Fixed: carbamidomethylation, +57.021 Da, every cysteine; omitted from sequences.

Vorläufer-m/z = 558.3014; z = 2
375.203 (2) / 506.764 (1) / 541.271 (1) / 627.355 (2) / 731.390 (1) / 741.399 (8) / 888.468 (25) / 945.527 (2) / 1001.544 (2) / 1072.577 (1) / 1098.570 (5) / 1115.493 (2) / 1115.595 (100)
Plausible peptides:
* NIFNK[hydroxyisobutyryl]THR (85%)
PTMs: hydroxyisobutyrylation on K5 | Molecular formula: C49H78N16O14 | Theoretical neutral mass: 1114.5883 Da | Precursor mass error: -0.1 ppm | Bonds covered: 4 of 7 | Source protein: Coatomer subunit zeta-1 (Copz1, P61924) | Protein positions: 47-54 | Organism: Mus musculus | Order taken from the database: K5-R8
Fragment ions:
375.203,b3
627.355,y4
741.399,y5
888.468,y6
1001.544,y7
1115.595,prec

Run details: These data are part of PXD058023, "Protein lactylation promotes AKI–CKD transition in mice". The sample was obtained from Mus musculus. Conditions of this sample: material: kidney. Enzyme used for proteolysis: trypsin. The mass spectrometer used for acquisition was timsTOF Pro. Multiply charged fragments may be listed at their singly charged m/z, since the data were charge-deconvoluted.